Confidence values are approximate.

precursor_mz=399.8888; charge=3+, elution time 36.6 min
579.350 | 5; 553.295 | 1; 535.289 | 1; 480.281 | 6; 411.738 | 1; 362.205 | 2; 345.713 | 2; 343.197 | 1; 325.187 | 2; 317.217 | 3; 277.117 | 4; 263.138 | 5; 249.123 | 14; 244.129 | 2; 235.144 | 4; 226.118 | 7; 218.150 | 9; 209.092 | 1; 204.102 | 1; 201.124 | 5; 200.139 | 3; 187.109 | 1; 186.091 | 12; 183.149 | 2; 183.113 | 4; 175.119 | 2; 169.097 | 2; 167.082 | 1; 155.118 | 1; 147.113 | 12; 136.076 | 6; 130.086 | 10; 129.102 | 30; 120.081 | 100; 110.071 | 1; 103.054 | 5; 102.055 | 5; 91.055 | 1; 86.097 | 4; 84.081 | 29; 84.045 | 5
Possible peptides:
#1 FEVDKVYVAK 0.99
Modified residues: none
Formula: C57H88N12O16
Calculated mass: 1196.6441 Da
Precursor mass error: +0.4 ppm
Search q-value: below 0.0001
From protein: Pseudouridine synthase (rluB, A0A0B6AHG8)
Position in protein: 126-135
Measured neutral mass: 1196.645 Da
Interpreted peaks:
m/z 84.045: immonium E-H2O
m/z 84.081: immonium K-NH3
m/z 102.055: immonium E
m/z 120.081: immonium F
m/z 129.102: y1-H2O
m/z 130.086: y1-NH3
m/z 136.076: immonium Y
m/z 147.113: y1
m/z 200.139: y2-H2O
m/z 201.124: y2-NH3
m/z 218.150: y2
m/z 235.144: internal VY-CO
m/z 244.129: internal DK
m/z 249.123: a2
m/z 263.138: internal VY
m/z 277.117: b2
m/z 317.217: y3
m/z 343.197: internal VDK
m/z 345.713: y6-NH3++
m/z 362.205: internal VYV
m/z 411.738: y7++
m/z 480.281: y4
m/z 579.350: y5

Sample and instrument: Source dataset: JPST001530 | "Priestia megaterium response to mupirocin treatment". Sample from Priestia megaterium NBRC 15308 = ATCC 14581. Experimental condition: strain: NBRC 15308 (ATCC 14581). The digestion used trypsin. Data acquired on Q Exactive.